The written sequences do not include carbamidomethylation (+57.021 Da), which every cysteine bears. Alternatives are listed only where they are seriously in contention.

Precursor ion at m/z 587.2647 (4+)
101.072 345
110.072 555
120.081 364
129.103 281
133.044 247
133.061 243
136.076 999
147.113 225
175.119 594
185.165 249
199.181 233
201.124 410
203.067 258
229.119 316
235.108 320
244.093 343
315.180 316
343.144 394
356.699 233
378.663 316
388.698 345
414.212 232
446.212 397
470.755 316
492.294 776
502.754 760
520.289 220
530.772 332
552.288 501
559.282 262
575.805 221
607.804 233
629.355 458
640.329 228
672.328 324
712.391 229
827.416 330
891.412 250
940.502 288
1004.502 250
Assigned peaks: y1 +R at 175.119; y4 +GFL at 492.294; y5 +H at 629.355; y5^2+ at 315.180; y6^2+ +M[+15.9949] at 388.698; y7 +D at 891.412; y7^2+ at 446.212; y8 +L at 1004.502; y8^2+ at 502.754; y9^2+ +V at 552.288; y6-CH4SO at 712.391; y6-CH4SO^2+ at 356.699; y7-CH4SO at 827.416; y7-CH4SO^2+ at 414.212; y8-CH4SO at 940.502; y8-CH4SO^2+ at 470.755; y9-CH4SO^2+ at 520.289; y10-H2O^2+ at 607.804; y11-NH3^2+ at 672.328; EV-CO internal at 201.124; SD internal at 203.067; EV internal at 229.119; YA internal at 235.108; DQ internal at 244.093; imm Q at 101.072; imm H at 110.072; imm F at 120.081; imm C(cam) at 133.044; imm Y at 136.076
Hits:
#1 M[+15.9949]K[+114.0429]CYASDQEVLDM[+15.9949]HGFLR (prob. 90%)
Modifications: oxidation on M1, a diglycine remnant of ubiquitin on K2 and oxidation on M13
Theoretical neutral mass: 2345.0239 Da
Precursor mass error: +2.5 ppm
Explained intensity: 79%
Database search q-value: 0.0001
Source protein: Protein PML (PML, P29590)
Observed mass: 2345.030 Da

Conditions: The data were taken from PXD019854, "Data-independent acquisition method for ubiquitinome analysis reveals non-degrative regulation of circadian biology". The sample was obtained from Homo sapiens. The sample: strain: U2OS; material: cells; treatment: MG132 (proteasome inhibitor); dose: 10 µM; time: 4 h; medium: DMEM with 10% fetal bovine serum; extract: diGly (K-ε-GG) antibody enrichment; fraction: pool P2. Digestion of the proteins employed trypsin. The peptide ions were fragmented by HCD; the mass spectrometer was Q Exactive.